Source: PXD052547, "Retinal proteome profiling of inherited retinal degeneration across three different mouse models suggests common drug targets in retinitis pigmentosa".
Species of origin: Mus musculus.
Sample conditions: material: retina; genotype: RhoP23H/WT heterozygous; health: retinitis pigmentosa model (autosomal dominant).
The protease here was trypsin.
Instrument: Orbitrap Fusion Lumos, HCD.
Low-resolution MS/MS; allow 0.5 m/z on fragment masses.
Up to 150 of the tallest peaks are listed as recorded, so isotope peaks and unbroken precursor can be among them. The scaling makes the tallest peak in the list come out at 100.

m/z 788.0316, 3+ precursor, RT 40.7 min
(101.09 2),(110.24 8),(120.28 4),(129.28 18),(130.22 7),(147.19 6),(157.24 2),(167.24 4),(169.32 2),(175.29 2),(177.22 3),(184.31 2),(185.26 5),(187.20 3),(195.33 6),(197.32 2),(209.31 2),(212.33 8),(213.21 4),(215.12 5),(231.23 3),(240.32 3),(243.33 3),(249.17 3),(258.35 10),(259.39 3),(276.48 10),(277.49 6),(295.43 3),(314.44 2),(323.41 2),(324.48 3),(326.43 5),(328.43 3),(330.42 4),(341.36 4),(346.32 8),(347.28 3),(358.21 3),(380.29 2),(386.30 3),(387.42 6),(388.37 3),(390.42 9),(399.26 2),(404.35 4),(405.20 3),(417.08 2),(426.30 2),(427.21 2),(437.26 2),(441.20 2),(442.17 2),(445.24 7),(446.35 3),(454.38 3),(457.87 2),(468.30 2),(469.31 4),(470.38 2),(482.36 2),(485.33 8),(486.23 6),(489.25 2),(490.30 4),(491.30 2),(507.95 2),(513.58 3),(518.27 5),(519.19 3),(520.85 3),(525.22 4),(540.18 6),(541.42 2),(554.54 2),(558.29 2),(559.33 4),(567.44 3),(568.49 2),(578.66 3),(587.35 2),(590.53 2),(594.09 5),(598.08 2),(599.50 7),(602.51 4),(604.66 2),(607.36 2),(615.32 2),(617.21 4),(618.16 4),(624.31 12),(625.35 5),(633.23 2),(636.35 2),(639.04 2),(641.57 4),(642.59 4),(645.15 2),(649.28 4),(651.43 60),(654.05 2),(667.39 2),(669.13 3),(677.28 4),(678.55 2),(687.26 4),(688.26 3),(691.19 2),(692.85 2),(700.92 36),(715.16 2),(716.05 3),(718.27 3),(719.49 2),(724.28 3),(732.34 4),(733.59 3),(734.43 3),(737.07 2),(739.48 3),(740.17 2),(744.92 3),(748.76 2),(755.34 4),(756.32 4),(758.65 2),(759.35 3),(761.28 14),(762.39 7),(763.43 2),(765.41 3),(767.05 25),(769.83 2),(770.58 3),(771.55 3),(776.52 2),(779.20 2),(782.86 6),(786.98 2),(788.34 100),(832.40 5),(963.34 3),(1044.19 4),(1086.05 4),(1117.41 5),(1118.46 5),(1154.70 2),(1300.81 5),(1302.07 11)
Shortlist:
1. KM(ox)EIVDDDVPSFHAHGYQEK picked at isotope +1, probability 65%
Measured neutral mass: 2361.073 Da (M+1 peak)
Assignments:
110.24,immonium H
129.28,y1-H2O
147.19,y1
258.35,y2-H2O or b2-H2O
276.48,y2 or b2
404.35,y3
485.33,y8++
518.27,b4
567.44,y4
624.31,y5
625.35,y5 iso1
732.34,b6
761.28,y6
762.39,y6 iso1
832.40,y7
1117.41,y19++
1300.81,y11